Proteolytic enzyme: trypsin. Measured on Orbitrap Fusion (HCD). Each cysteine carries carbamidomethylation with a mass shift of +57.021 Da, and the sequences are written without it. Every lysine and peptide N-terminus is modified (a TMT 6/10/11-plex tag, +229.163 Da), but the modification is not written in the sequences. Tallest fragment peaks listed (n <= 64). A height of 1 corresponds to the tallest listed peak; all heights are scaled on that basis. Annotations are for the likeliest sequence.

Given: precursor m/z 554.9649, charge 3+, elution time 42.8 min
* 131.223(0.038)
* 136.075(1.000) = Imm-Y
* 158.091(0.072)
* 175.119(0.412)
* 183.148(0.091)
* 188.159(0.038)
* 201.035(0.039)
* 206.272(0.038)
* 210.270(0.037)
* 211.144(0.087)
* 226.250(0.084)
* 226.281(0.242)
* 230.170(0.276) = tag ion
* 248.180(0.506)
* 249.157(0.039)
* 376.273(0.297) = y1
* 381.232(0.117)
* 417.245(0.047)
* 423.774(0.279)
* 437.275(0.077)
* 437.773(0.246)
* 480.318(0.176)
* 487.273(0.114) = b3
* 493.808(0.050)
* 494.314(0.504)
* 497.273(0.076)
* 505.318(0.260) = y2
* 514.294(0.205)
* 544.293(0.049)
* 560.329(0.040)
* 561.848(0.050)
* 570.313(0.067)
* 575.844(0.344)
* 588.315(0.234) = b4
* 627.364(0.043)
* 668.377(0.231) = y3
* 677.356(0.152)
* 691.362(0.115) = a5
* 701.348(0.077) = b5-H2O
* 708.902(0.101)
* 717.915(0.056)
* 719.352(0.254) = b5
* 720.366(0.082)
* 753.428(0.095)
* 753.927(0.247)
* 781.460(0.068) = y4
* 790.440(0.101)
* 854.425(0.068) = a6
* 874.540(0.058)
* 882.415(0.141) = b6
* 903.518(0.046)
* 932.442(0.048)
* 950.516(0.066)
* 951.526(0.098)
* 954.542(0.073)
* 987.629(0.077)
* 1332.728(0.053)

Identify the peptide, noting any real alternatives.
AGETMYLYEK
Estimated probability: 99%

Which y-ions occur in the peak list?
y1, y2, y3 and y4.

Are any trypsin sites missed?
None present.

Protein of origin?
Protein ECT2 (ECT2, Q9H8V3), residues 347 to 356.

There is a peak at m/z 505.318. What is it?
m/z 505.318 = y2; the last 2 residues (EK), charge 1+.